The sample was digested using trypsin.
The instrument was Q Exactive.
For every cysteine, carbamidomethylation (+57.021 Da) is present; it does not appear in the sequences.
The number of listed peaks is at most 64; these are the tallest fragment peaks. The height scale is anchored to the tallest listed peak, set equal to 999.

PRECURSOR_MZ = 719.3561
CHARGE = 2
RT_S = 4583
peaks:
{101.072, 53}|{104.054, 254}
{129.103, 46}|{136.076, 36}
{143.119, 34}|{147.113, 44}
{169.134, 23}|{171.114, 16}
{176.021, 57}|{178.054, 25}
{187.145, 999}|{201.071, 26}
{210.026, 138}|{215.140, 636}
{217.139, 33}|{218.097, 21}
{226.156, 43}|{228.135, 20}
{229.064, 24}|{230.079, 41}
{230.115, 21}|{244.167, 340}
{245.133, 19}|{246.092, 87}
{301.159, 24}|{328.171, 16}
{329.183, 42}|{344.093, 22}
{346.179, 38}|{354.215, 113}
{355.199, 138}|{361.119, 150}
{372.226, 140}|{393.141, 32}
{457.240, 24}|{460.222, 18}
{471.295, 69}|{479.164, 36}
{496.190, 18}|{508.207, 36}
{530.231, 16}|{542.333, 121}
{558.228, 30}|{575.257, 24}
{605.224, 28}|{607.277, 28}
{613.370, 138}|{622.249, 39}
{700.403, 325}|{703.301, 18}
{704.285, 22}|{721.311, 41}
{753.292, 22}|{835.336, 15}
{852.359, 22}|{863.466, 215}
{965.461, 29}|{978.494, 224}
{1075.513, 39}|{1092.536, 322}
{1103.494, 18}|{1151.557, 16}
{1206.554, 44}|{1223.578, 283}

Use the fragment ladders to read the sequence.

The precursor's neutral mass is 1436.698 Da, given m/z 719.3561 and charge 2+.

y ladder, read from the C-terminal end, beginning with water plus a proton (19.018):
y1 147.113: +128.095 = K
y2 244.167: +97.054 = P
y3 372.226: +128.059 = Q
y4 471.295: +99.069 = V
y5 542.333: +71.038 = A
y6 613.370: +71.037 = A
y7 700.403: +87.033 = S
y8 863.466: +163.063 = Y
y9 978.494: +115.028 = D
y10 1092.536: +114.042 = N
y11 1223.578: +131.042 = M
End of the y ladder to MH+: 214.13 = a gap, perhaps L/I + T

b ladder from the N-terminus, baseline proton = 1.007:
b2 215.140: +214.133 = a gap, perhaps L/I + T
b3 346.179: +131.039 = M
b4 460.222: +114.043 = N
b5 575.257: +115.035 = D

Sequence with mass gaps: {214.133}MNDYSAAVQPK.

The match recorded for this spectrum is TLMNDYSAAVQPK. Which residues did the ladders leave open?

TL accounts for the 214.133 gap (calc. 214.132).
Total: 1436.697 Da calculated, 1436.698 Da from the precursor.

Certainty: firm
Fragment assignments: {"101.072": "Imm-Q", "104.054": "Imm-M", "129.103": "y(1)-H2O", "136.076": "Imm-Y", "143.119": "int. AV-CO", "147.113": "y(1)", "171.114": "int. AV", "187.145": "a(2)", "215.140": "b(2)", "217.139": "int. LM-CO", "218.097": "int. MN-CO", "226.156": "y(2)-H2O", "228.135": "int. VQ", "230.079": "int. ND", "230.115": "int. SAA", "244.167": "y(2)", "245.133": "int. LM", "246.092": "int. MN", "328.171": "b(3)-H2O", "329.183": "int. SAAV", "346.179": "b(3)", "354.215": "y(3)-H2O", "355.199": "y(3)-NH3", "361.119": "int. MND", "372.226": "y(3)", "393.141": "int. NDY", "460.222": "b(4)", "471.295": "y(4)", "542.333": "y(5)", "558.228": "b(5)-NH3", "575.257": "b(5)", "613.370": "y(6)", "700.403": "y(7)", "863.466": "y(8)", "978.494": "y(9)", "1075.513": "y(10)-NH3", "1092.536": "y(10)", "1206.554": "y(11)-NH3", "1223.578": "y(11)"}